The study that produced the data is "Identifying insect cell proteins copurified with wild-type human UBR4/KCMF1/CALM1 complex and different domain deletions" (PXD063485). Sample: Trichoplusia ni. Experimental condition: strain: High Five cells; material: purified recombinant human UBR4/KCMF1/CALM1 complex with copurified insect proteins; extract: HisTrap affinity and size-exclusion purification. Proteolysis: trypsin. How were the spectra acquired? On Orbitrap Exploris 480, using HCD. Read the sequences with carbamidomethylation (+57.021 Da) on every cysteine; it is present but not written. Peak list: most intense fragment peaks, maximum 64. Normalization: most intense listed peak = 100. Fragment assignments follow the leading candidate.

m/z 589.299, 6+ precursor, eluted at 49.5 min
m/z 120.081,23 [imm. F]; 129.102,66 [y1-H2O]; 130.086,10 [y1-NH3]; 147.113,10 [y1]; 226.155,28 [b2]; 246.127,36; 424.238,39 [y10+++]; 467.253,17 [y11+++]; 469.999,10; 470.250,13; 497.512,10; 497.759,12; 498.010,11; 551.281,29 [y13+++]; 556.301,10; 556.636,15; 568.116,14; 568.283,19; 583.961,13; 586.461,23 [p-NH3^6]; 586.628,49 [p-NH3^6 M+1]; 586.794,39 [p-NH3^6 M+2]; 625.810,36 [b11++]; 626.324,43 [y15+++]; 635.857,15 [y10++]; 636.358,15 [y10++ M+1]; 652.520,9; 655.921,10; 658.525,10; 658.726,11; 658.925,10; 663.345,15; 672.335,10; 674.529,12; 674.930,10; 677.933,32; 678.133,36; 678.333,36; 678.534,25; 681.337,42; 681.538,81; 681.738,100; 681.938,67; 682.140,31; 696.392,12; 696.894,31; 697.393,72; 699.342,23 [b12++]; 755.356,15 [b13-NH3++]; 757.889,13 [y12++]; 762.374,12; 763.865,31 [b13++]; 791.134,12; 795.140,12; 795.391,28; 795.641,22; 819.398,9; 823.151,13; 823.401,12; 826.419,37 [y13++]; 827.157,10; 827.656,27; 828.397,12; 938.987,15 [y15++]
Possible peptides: {"KPQDNLRPEGDFEQPKHDEWRPAERVTQK": "probable"}
Formula: C153H236N48O49; Theoretical neutral mass: 3529.7451 Da; Backbone bonds with an ion: 10 of 28; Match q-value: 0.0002; Precursor neutral mass: 3529.750 Da; Order taken from the database: K1-P2, Q3-D11, P15-K16, W20-Q28